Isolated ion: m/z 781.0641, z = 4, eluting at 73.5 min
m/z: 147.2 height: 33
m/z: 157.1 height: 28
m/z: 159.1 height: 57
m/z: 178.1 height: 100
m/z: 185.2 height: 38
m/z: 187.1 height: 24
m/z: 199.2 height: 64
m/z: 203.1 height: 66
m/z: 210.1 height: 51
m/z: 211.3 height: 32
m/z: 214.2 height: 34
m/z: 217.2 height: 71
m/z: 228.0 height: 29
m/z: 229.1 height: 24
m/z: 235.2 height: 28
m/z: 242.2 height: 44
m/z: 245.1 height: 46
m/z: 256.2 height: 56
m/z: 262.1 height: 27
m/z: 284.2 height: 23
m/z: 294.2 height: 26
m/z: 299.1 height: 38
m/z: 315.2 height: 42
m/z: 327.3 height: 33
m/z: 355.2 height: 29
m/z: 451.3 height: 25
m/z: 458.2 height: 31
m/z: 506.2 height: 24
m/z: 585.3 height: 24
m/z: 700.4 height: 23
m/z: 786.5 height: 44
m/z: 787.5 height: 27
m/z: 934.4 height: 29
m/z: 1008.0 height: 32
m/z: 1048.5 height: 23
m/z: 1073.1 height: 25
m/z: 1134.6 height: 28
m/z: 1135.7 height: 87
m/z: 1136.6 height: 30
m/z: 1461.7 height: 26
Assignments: 203.1: y2 +PS | 506.2: y8²⁺ | 242.2: b2 +LQ | 700.4: b7 | 214.2: a2 | 159.1: Imm-W
ID: LQSGAWGC[Carbamidomethyl]C[Carbamidomethyl]PFVQAVC[Carbamidomethyl]C[Carbamidomethyl]EDHVHC[Carbamidomethyl]C[Carbamidomethyl]PS
Chance of being right: 0.60
Alternative assignments: something else (0.40)

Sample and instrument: The protease here was trypsin. The experiment used HCD for fragmentation. Fragments were measured at unit resolution, so match them within 0.5 m/z.